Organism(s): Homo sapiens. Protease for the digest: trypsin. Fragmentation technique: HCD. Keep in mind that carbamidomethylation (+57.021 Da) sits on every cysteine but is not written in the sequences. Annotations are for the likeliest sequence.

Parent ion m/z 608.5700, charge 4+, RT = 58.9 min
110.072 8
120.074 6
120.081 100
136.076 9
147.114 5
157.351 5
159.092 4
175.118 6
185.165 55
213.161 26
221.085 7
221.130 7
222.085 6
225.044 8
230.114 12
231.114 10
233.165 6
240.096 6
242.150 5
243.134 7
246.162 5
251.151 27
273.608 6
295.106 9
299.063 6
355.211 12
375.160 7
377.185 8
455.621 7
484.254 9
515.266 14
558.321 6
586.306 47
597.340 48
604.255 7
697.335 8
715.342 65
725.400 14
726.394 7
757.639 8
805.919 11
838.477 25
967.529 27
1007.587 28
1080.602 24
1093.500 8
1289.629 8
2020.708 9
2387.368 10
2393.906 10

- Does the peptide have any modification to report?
  No modification to report.

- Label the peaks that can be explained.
  110.072: immonium H
120.081: immonium F
136.076: immonium Y
147.114: y1
230.114: internal TQ
242.150: internal IQ
243.134: internal LE
251.151: b2
355.211: y3
377.185: internal FTQ
484.254: y4
515.266: b4
586.306: b5
597.340: y5
697.335: b6-H2O
715.342: b6
725.400: y6
726.394: y12-NH3^2+
838.477: y7
967.529: y8
1080.602: y9

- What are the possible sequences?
  HLTYAEFTQFLLEIQLEHAK [99%]

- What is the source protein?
  Electrogenic aspartate/glutamate antiporter SLC25A13, mitochondrial (SLC25A13, Q9UJS0), residues 145 to 164.

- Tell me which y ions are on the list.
  y1, y3, y4, y5, y6, y7, y8 and y9.

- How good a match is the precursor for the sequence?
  -3.1 ppm, based on a calculated m/z of 608.5719.

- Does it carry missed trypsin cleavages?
  No.